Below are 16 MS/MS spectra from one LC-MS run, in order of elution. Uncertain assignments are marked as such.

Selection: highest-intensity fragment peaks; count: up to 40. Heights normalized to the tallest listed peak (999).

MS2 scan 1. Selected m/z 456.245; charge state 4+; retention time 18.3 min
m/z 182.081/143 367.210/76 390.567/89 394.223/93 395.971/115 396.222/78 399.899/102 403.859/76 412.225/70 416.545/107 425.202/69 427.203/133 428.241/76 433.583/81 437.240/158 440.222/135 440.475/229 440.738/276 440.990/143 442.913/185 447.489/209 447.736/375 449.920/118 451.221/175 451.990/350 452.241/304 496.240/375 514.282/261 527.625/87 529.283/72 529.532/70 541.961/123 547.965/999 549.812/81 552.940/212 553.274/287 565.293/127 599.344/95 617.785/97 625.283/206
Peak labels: y1 +Y 182.081, y3 +DK 425.202, y4 +A 496.240, y5 +E 625.283, y15+++ 565.293, b10++ 549.812, b11++ +V 599.344, b11+++ 399.899, b12+++ +E 442.913, parent-NH3++++ 451.990, parent-NH3++++ 13C 452.241
Proposed peptides:
1. KTPKGEKTIDVEADKY | 90%
Calculated mass: 1820.9520 Da
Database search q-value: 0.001

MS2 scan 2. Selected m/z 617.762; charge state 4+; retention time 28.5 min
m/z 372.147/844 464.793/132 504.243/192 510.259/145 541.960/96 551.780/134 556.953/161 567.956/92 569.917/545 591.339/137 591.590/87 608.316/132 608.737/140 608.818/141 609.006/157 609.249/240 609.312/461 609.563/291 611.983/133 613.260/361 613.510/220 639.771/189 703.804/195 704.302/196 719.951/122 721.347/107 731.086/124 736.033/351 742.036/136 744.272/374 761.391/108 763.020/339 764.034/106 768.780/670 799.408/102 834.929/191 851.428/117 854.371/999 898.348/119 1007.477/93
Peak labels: y10++ 639.771, y11++ +Q 703.804, y14++ +PGF 854.371, y14+++ 569.917, b7-NH3 744.272, b7-H2O++ 372.147, b9-NH3 898.348, parent-H2O++++ 613.260, parent-NH3++++ 613.510, y11++ 13C 704.302
Proposed peptides:
1. QGGRC[+57.0215]SDPGFQAC[+57.0215]C[+57.0215]QNDVHKF | 60%

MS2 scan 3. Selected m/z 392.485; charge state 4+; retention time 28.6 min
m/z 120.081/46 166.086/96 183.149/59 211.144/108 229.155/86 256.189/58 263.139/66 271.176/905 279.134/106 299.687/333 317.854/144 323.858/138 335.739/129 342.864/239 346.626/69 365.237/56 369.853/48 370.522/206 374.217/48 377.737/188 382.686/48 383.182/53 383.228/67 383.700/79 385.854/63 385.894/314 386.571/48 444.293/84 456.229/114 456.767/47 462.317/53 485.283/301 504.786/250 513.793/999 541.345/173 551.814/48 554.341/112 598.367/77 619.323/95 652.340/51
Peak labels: y4 444.293, y5 +P 541.345, y5++ 271.176, y6 +G 598.367, y6++ 299.687, b8++ 456.767, b9++ +G 485.283, b9+++ 323.858, b10++ +G 513.793, b10+++ 342.864, b10-H2O++ 504.786
Proposed peptides:
1. RRSIIANTGGPGVRL | 90%
Calculated mass: 1565.9114 Da
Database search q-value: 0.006

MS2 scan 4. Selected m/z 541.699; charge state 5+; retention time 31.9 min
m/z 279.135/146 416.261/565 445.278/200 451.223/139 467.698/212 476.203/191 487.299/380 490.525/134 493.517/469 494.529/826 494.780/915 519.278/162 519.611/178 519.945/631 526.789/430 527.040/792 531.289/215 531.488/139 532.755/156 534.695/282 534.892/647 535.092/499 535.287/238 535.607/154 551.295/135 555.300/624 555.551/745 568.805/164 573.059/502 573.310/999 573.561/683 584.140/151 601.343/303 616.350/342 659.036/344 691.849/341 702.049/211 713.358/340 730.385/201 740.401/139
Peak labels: y3 +QRL 416.261, y4 +A 487.299, y5 +N 601.343, y6 +E 730.385, b16+++ 616.350, b17+++ +Q 659.036, b18+++ +E 702.049, y6-NH3 713.358
Proposed peptides:
1. GIAIDHRRRNKSLESLQENAQRL | 60%

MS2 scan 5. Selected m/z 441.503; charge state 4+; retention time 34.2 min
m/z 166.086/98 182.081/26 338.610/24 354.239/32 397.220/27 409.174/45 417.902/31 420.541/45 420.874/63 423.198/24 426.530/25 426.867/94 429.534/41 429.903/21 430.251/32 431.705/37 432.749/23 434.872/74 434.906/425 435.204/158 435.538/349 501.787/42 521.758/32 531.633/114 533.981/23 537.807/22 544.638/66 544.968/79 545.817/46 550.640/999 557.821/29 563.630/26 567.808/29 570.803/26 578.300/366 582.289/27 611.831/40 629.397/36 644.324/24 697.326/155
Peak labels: y1 +Y 182.081, y5 582.289, y10++ 545.817, y14+++ 531.633, y15+++ +G 550.640
Proposed peptides:
1. LGC[+57.0215]TIKPKLGLSAKNY | 90%
Calculated mass: 1761.9811 Da
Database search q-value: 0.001

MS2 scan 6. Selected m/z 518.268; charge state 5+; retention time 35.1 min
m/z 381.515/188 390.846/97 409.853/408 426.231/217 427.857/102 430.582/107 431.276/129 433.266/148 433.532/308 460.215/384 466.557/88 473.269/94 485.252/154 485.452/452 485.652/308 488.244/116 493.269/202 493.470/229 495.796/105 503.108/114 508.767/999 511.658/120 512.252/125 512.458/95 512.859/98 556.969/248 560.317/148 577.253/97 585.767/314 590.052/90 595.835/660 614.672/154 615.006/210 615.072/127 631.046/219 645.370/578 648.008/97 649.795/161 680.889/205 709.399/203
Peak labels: y7++ 431.276, y8++ +E 495.796, y9++ +E 560.317, y10++ +A 595.835, y11++ +V 645.370, y11+++ 430.582, y12++ +A 680.889, y13++ +G 709.399, y13+++ 473.269, y15+++ +NH 556.969, b7++ 460.215, b9++ +NH 585.767, b9+++ 390.846, b10+++ +G 409.853, b11++ +A 649.795, b11+++ 433.532, b12+++ +V 466.557, b9-NH3++ 577.253
Proposed peptides:
1. MSIRC[+57.0215]RDNHGAVAEEALRRAKF | 90%
Calculated mass: 2586.3020 Da
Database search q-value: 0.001

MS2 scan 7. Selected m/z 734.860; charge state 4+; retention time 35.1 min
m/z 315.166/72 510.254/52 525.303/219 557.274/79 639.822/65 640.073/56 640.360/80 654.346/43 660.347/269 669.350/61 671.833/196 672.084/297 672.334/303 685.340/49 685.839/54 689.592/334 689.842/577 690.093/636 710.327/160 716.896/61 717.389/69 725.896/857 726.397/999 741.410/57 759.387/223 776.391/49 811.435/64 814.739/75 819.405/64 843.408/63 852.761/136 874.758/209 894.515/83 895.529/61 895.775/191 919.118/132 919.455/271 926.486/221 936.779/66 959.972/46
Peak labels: y14++ 759.387, y24+++ 874.758, y26+++ +AD 936.779, b3 +KAD 315.166, b5 +PI 525.303, b6 +E 654.346, b9++ +PMH 510.254, b13++ 710.327, b22+++ 776.391, b23+++ +E 819.405, b26+++ +VEA 919.118, b26+++ 13C 919.455
Proposed peptides:
1. KADPIEPMHVEGDARKSTAGHVEVEAY | 90%
Calculated mass: 2935.4134 Da
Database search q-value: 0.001

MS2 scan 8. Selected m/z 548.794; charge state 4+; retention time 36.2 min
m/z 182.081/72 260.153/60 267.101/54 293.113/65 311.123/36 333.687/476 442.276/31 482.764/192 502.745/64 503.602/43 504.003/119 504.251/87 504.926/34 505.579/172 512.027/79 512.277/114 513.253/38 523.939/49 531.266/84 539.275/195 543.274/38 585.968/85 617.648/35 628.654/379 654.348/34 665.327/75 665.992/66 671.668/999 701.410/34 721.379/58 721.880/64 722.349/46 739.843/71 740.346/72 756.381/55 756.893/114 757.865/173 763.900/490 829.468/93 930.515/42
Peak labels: y5++ 333.687, y13+++ 503.602, b14++ 763.900, b12-NH3++ 654.348
Proposed peptides:
1. IRAEVDRVSGQLSDSRTRF | 60%

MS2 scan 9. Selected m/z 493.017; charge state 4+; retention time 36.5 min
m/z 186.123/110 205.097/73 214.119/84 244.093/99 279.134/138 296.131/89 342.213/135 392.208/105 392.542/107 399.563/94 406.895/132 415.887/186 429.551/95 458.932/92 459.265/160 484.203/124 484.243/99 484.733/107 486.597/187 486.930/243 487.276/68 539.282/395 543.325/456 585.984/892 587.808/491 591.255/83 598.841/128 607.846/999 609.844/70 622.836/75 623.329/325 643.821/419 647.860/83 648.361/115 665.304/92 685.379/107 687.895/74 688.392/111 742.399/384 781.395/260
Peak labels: y13++ 643.821, y13+++ 429.551, y17+++ 585.984, b2 +NV 214.119, b6++ 342.213, y7-NH3++ 392.208, a2 186.123
Proposed peptides:
1. NVLRVTPSGSSAKKGFSSF | 60%

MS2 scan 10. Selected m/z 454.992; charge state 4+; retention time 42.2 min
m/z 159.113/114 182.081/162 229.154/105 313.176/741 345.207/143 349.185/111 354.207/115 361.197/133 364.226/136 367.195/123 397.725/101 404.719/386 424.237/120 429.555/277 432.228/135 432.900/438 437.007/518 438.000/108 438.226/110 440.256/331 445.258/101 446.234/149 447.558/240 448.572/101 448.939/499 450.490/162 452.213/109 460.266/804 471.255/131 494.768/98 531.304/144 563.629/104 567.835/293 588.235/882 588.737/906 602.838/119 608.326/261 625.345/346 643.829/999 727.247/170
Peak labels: y2 +RW 361.197, y3 +V 460.266, y4 +A 531.304, y9++ 494.768, b5 471.255, b13++ 643.829, b13+++ 429.555, parent-H2O++++ 450.490
Proposed peptides:
1. KAGDVMNIKSGNAAVRW | 90%
Calculated mass: 1815.9414 Da
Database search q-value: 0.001

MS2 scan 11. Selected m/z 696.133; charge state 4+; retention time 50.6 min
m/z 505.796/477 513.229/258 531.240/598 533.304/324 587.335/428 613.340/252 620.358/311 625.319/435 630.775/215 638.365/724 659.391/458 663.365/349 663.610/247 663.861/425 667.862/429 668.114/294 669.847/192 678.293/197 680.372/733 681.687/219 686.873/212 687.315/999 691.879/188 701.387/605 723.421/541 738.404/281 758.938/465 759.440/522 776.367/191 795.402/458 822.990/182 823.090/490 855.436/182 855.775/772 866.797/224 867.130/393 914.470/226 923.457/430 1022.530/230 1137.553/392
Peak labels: y5 533.304, y6 +F 680.372, y7 +D 795.402, y8 +Q 923.457, y9 +V 1022.530, y10 +D 1137.553, b10++ 505.796, b13++ +PPI 659.391, b14++ +Q 723.421, b15++ +A 758.938, b16++ +K 822.990, b17+++ +D 587.335, b18+++ +V 620.358, b20+++ +QD 701.387, parent-NH3++++ 691.879, b15++ 13C 759.440
Proposed peptides:
1. VAAARQRSGLPPIQAKDVQDFGTSRL | 90%
Calculated mass: 2780.5046 Da
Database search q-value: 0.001

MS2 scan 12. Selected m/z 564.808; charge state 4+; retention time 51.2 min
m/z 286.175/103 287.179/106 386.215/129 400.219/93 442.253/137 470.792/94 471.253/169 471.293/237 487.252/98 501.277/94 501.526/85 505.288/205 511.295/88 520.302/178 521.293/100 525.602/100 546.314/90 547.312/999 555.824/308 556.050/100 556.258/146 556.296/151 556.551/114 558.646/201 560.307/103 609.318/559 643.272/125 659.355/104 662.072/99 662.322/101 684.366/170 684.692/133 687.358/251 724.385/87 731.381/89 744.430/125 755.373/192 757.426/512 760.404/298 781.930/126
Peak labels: y10++ 609.318, y12++ +GV 687.358, y14+++ +NS 525.602, b8++ 442.253, b10++ +GV 520.302, b11++ +A 555.824, b10-H2O++ 511.295, b11-NH3++ 547.312, b14-NH3++ 724.385, parent-H2O++++ 560.307
Proposed peptides:
1. ARIVLENSGVAEPQNIRDKF | 60%

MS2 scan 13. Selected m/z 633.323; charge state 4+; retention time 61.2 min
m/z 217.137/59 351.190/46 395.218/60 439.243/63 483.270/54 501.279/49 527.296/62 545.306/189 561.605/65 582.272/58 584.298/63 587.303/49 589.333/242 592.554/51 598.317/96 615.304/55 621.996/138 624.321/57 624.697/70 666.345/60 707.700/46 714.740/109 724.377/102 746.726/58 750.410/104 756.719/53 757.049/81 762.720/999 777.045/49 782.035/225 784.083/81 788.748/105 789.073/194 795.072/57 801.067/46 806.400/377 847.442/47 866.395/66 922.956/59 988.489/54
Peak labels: y5 587.303, y19+++ 724.377, y20+++ +D 762.720, y21+++ +M 806.400, b16++ 922.956, b21+++ 789.073, a2 217.137
Proposed peptides:
1. IMDTNEEERVKGITVEVGRAHF | 90%
Calculated mass: 2529.2646 Da
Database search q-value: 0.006

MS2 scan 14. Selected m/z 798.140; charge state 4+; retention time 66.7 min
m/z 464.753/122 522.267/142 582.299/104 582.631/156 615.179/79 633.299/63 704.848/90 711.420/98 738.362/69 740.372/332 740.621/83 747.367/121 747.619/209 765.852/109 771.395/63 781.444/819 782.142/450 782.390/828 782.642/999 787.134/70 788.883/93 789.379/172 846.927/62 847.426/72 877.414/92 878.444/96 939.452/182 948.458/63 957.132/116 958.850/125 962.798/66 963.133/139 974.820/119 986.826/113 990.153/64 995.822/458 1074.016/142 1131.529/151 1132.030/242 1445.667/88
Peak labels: y8++ 464.753, y9++ +D 522.267, y15+++ 582.299, b13 1445.667, b19++ 1074.016, b20++ +D 1131.529, b23+++ +RPD 877.414, b26+++ +GKA 962.798, b27+++ +V 995.822, parent-CH4SO++++ 782.142, y15+++ 13C 582.631, parent-CH4SO++++ 13C 782.390, parent-CH4SO++++ 13C2 782.642, b26+++ 13C 963.133, b20++ 13C 1132.030
Proposed peptides:
1. AAC[+57.0215]DQLRDSTLVDM[+15.9949]GVRLEDRPDGKAVW | 90%
Calculated mass: 3188.5343 Da
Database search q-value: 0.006

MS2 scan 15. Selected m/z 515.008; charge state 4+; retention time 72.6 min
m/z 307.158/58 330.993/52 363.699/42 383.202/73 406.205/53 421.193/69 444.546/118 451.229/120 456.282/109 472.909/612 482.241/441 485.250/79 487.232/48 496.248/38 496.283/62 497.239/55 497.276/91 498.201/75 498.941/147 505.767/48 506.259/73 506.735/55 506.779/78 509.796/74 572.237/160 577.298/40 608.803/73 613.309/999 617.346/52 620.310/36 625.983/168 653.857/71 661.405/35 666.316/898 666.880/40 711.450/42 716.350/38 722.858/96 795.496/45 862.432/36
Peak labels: y3 +RFY 485.250, y4 +Q 613.309, y4++ 307.158, y5++ +I 363.699, b10++ 608.803, b10+++ 406.205, b11++ +D 666.316, b11+++ 444.546, b12++ +I 722.858, b12+++ 482.241, b15+++ +QRF 625.983
Proposed peptides:
1. VTKDDERMLQDIQRFY | 90%
Calculated mass: 2056.0048 Da
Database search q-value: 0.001

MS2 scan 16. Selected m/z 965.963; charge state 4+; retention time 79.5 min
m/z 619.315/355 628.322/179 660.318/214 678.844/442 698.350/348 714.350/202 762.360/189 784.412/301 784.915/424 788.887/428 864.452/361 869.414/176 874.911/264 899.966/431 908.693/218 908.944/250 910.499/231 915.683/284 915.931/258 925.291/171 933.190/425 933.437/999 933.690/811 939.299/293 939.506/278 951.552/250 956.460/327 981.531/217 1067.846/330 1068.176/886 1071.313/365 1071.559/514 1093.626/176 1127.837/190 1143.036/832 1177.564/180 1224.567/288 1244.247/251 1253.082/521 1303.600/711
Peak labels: y7 660.318, y21++ 1143.036, y21+++ 762.360, y22++ +Y 1224.567, y23++ +G 1253.082, y24++ +T 1303.600, y24+++ 869.414, b28+++ 1067.846, b28+++ 13C 1068.176
Proposed peptides:
1. QILC[+57.0215]PQTIDSVTGYPM[+15.9949]DDPRC[+57.0215]NVPRATVAAGEEAL | 60%

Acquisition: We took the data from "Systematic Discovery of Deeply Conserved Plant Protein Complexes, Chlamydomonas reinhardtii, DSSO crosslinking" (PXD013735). Taxonomy: Chlamydomonas reinhardtii. Co-fractionation and crosslinking mass spectrometry to discover conserved protein complexes in Chlamydomonas reinhardtii. A native cell extract was separated by size exclusion chromatography. Each fraction was crosslinked with DSSO and digested with trypsin or chymotrypsin, and each digest was run twice. Native lysate fractionated on BioSep SEC-s-4000; fractions crosslinked with 0.5 mM DSSO for 1 h, ultrafiltered, reduced/alkylated, digested with trypsin or chymotrypsin, C18 desalted; Orbitrap Fusion Lumos, 135 min data-dependent MS2 (CID) and MS3 (HCD) crosslink method. Sample conditions: run type: fraction series; strain: UTEX 90; material: whole-cell native extract; treatment: DSSO crosslinking (0.5 mM, 1 hour); extract: size exclusion chromatography fraction of native extract; fraction: SEC fraction 15. Proteins were proteolysed with chymotrypsin. Instrument used: Orbitrap Fusion Lumos. Fragmentation used: CID.